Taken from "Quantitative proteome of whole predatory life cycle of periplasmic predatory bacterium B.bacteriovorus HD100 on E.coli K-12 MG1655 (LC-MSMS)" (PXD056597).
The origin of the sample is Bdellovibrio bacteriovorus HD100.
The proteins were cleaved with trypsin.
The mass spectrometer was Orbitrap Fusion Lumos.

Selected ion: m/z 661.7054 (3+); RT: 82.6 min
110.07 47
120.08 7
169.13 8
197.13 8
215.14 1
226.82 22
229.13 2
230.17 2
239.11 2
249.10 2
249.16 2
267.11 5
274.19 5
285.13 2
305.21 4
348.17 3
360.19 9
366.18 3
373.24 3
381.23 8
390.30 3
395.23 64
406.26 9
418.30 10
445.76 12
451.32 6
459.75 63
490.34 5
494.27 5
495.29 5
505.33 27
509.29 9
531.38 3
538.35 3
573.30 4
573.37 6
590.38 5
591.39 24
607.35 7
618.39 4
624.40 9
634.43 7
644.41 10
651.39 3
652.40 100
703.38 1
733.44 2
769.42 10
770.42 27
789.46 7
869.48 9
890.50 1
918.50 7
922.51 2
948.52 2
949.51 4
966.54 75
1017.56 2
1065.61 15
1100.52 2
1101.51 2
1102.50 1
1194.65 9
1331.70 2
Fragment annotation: y4 at 494.27; y5 +L at 607.35; y6 +Y at 770.42; y7 +V at 869.48; y8 +P at 966.54; y9 +V at 1065.61; y10 +E at 1194.65; y11 +H at 1331.70; b1 +(tmtpro)-T at 406.26; b2 +V at 505.33; b3 +F at 652.40; b4 +H at 789.46; b4++ at 395.23; b5 +E at 918.50; b5++ at 459.75; b6 +V at 1017.56; b6++ at 509.29; y2-NH3 at 229.13; y8-H2O at 948.52; y8-NH3 at 949.51; a3 at 624.40; a5 at 890.50; internal VP-CO at 169.13; internal VP at 197.13; internal LT at 215.14; internal HE-CO at 239.11; internal HE-H2O at 249.10; internal HE at 267.11; internal FH at 285.13; internal HEV-H2O at 348.17; internal PVY at 360.19; internal HEV at 366.18; imm. H at 110.07; imm. F at 120.08; whole tag at 305.21
Call: (tmtpro)-TVFHEVPVYLTFAR (confidence 99%)
Formula: C89[13C]7H144N20[15N]2O23; Monoisotopic mass: 1982.0950 Da; Mass error: -0.3 ppm; Explained intensity: 76%; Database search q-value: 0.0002; Protein match: Uncharacterized protein (Bd3433, Q6MHV2)